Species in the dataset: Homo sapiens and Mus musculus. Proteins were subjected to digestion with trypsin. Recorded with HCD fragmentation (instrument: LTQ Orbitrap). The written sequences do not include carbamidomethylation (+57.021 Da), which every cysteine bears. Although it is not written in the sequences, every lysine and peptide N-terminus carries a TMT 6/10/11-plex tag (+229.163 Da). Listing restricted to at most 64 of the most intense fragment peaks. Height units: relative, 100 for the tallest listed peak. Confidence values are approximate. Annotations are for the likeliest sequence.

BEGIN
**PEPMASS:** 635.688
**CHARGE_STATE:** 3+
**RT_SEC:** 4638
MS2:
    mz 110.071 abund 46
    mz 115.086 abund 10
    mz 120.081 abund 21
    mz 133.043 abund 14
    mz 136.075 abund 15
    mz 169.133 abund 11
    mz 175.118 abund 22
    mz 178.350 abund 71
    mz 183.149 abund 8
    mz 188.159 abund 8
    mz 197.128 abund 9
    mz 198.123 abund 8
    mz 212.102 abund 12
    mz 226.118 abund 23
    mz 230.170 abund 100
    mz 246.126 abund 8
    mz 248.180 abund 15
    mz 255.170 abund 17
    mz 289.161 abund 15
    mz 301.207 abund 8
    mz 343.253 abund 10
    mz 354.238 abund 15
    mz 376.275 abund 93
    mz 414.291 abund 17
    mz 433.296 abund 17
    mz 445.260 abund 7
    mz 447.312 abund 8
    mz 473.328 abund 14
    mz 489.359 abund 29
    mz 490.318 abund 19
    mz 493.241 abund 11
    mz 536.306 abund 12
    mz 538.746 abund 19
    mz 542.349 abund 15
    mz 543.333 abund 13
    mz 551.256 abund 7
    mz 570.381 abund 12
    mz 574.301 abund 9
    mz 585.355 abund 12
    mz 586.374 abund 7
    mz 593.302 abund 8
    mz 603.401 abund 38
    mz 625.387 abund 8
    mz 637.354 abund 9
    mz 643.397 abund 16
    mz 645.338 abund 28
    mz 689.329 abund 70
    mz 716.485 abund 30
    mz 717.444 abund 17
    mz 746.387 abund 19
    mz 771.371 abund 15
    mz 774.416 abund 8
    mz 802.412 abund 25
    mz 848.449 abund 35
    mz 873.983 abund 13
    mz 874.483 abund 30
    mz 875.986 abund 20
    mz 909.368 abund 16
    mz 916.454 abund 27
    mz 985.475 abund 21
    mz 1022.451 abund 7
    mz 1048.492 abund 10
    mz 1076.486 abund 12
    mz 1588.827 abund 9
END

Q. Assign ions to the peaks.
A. 376.28 [y1], 489.36 [y2], 603.40 [y3], 716.49 [y4], 445.26 [b2], 574.30 [b3], 689.33 [b4], 802.41 [b5], 916.45 [b6], 1076.49 [b7], 586.37 [y3-NH3], 774.42 [a5], 1048.49 [a7], 133.04 [Imm-C(cam)], 230.17 [whole tag]

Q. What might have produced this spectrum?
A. SQEDLNCIINLK
Probability correct: 0.99

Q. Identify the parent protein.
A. Mitogen-activated protein kinase 1 (MAPK1, P28482, Homo sapiens), residues 248 to 259 (other genes whose proteins hold it: 1).

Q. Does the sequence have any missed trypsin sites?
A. No.

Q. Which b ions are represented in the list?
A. b2, b3, b4, b5, b6 and b7.

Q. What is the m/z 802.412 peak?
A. What appears at m/z 802.412 is b5, namely the first 5 residues (SQEDL), charge 1+.